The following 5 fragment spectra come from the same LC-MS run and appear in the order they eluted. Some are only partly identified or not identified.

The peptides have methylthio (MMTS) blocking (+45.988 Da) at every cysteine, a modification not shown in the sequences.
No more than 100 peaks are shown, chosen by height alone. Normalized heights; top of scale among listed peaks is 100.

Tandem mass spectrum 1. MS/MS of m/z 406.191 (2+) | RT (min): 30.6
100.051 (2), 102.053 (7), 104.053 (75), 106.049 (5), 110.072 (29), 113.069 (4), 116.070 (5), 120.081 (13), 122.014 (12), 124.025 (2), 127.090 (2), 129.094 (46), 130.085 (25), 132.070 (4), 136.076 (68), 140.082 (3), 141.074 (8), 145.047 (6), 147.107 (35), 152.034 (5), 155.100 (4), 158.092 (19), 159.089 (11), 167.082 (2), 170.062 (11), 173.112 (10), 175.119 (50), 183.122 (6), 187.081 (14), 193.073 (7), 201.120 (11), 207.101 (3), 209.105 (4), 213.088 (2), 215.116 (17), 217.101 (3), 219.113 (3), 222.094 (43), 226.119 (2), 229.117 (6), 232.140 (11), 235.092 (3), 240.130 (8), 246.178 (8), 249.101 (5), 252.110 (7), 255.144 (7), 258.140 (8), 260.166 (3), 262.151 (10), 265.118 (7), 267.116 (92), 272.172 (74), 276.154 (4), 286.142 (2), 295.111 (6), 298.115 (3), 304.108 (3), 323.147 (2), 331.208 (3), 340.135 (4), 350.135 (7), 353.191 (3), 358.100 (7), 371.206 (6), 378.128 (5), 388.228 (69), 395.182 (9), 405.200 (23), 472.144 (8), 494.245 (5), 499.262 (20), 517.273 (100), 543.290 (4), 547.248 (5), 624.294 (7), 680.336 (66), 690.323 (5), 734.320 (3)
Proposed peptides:
  MYEGVGR, secure, 98%
Elemental formula: C34H54N10O11S; Cleavages seen: 6 of 6
Fragment assignments:
175.119  y1
232.140  y2
331.208  y3
388.228  y4
517.273  y5
680.336  y6
295.111  b2
158.092  y1-NH3
215.116  y2-NH3
371.206  y4-NH3
499.262  y5-H2O
267.116  a2
286.142  int(EGV)
350.135  int(YEG)
102.053  imm. E
104.053  imm. M
136.076  imm. Y

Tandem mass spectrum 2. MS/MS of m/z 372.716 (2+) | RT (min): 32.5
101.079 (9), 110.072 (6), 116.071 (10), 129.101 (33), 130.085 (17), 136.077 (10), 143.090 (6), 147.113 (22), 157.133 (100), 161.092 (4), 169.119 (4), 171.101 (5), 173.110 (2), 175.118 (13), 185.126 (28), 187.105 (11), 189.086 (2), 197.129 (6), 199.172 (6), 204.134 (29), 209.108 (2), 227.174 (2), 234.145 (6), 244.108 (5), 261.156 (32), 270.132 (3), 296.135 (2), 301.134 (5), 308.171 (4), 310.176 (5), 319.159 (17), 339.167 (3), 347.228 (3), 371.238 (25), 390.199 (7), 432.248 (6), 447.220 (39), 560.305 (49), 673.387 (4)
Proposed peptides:
  ALLGEGGK, secure, 98%
Elemental formula: C32H57N9O11; Cleavages seen: 7 of 7
Fragment assignments:
147.113  y1
204.134  y2
261.156  y3
390.199  y4
447.220  y5
560.305  y6
673.387  y7
185.126  b2
129.101  y1-H2O
130.085  y1-NH3
187.105  y2-NH3
157.133  a2
227.174  int(LL)

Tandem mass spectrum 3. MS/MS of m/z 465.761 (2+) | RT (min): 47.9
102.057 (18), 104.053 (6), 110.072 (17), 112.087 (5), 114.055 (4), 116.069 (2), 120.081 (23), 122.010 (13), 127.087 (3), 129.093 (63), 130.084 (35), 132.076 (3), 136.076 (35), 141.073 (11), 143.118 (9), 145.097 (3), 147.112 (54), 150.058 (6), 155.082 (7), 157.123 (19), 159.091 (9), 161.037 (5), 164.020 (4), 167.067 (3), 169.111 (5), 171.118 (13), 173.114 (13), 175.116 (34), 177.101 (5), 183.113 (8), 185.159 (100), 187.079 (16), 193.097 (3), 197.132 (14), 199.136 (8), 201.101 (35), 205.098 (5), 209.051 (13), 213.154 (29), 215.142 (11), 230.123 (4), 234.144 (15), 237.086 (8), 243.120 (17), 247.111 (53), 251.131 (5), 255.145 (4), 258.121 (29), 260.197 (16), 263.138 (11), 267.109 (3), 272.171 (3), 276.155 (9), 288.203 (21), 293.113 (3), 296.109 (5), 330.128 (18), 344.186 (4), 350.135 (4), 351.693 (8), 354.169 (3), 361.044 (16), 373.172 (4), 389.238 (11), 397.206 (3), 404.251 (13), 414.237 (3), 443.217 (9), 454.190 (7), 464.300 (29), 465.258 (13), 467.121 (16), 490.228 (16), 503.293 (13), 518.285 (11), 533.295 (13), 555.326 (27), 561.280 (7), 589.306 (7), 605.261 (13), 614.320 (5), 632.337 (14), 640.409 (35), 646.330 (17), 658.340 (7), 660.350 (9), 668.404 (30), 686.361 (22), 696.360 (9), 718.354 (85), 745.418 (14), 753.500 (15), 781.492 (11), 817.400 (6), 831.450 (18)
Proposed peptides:
  VLAEELEK, probable, 85%
Elemental formula: C41H71N9O15; Cleavages seen: 6 of 7
Fragment assignments:
147.112  y1
276.155  y2
389.238  y3
518.285  y4
718.354  y6
831.450  y7
130.084  y1-NH3
251.131  y4-NH3²⁺

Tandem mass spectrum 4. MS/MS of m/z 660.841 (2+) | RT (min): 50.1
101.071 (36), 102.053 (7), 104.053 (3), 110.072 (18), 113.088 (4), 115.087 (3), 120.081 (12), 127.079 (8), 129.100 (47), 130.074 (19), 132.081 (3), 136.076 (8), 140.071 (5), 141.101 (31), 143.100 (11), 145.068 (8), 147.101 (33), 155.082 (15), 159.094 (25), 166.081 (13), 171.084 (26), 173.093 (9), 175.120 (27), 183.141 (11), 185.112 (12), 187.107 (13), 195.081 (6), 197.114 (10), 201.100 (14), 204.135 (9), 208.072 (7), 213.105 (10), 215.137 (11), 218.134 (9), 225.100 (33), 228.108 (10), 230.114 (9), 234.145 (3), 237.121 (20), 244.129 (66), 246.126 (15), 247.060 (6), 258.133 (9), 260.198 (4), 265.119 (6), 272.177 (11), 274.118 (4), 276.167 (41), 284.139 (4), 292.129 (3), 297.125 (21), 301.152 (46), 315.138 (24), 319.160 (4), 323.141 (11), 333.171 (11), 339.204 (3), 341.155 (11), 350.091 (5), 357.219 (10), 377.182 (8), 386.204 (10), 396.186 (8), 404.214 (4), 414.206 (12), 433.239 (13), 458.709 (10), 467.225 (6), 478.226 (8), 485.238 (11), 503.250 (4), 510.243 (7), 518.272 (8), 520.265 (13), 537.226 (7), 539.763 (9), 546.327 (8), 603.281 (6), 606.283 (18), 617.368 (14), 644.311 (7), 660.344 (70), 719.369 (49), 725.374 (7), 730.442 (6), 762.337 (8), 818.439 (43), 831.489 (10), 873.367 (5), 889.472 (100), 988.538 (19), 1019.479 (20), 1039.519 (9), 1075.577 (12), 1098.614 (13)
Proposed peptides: unknown

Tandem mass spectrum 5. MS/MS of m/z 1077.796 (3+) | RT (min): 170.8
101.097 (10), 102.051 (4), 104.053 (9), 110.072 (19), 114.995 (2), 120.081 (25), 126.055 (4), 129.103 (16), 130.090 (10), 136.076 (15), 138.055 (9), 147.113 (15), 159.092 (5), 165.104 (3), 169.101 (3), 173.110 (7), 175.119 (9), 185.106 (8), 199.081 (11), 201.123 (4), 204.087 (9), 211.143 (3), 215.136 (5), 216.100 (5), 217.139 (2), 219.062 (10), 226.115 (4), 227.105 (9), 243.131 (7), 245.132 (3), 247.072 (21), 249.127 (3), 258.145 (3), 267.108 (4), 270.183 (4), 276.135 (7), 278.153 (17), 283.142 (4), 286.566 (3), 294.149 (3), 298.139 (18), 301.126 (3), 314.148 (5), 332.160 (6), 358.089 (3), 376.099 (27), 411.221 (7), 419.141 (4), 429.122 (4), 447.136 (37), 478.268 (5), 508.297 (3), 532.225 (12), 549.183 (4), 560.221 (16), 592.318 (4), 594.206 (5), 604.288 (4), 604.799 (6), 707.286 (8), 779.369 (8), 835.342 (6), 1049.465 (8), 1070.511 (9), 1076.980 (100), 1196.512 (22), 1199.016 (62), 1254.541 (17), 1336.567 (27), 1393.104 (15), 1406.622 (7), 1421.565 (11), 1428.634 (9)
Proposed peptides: no peptide assigned

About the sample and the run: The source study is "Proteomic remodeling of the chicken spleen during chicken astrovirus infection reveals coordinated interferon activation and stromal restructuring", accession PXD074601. Material from Gallus gallus was analysed. Spleen homogenized in SDS buffer, FASP digestion with trypsin/LysC after TCEP reduction and MMTS alkylation; nanoAcquity UPLC RP-18 160 min gradient, Q Exactive, data-dependent top-12 MS/MS, label-free quantification. Recorded for this sample: strain: specific-pathogen-free White Leghorn; material: spleen; time: 4 days post-infection. Enzymatic digestion was performed using trypsin. Instrument used: Q Exactive.